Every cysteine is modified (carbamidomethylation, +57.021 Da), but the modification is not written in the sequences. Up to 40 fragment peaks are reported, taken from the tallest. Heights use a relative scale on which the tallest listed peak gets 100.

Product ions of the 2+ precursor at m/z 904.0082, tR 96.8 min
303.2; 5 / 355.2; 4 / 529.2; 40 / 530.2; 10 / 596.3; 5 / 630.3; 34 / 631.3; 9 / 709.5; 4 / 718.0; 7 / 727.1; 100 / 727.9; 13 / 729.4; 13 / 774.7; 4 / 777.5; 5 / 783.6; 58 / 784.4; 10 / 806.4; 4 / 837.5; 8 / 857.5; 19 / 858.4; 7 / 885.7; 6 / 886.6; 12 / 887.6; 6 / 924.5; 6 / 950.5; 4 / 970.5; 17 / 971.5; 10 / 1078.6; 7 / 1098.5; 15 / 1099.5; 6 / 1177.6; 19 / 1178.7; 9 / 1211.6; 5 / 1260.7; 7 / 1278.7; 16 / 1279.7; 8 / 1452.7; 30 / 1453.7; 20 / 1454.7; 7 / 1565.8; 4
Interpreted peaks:
* 303.2 = y2
* 355.2 = b3
* 529.2 = y4
* 530.2 = y4 isotope
* 596.3 = b6
* 630.3 = y5
* 631.3 = y5 isotope
* 709.5 = b7
* 718.0 = y13-H2O++
* 727.1 = y13++
* 729.4 = y6
* 783.6 = y14++
* 837.5 = b8
* 857.5 = y7
* 858.4 = y7 isotope
* 950.5 = b9
* 970.5 = y8
* 971.5 = y8 isotope
* 1078.6 = b10
* 1098.5 = y9
* 1099.5 = y9 isotope
* 1177.6 = b11
* 1178.7 = b11 isotope
* 1211.6 = y10
* 1260.7 = b12-H2O
* 1278.7 = b12
* 1279.7 = b12 isotope
* 1452.7 = y13
* 1453.7 = y13 isotope
* 1565.8 = y14
Candidate: IQLPGSLQLQVTPEQR
P(correct): 0.99
Also possible: nothing close
PTMs: none
Formula: C79H135N23O25
Theoretical neutral mass: 1805.9999 Da
Precursor error: +1.1 ppm
Share of listed intensity explained: 87%
Protein: Interference hedgehog (ihog, Q9VM64)
Position in protein: 237-252

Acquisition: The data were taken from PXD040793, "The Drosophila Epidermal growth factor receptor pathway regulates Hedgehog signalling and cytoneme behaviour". Sampled organism(s): Drosophila melanogaster. Experimental condition: material: whole larvae; genotype: act-Gal4, Gal80ts > UAS-Ihog-RFP; treatment: RFP-Trap pull-down of Ihog-RFP; time: 18 h transgene expression; extract: RFP-Trap immunoprecipitate. The peptides result from digestion with trypsin. Instrument: LTQ Orbitrap Velos (fragmentation by CID). MS2 resolution: low (0.5 m/z tolerance).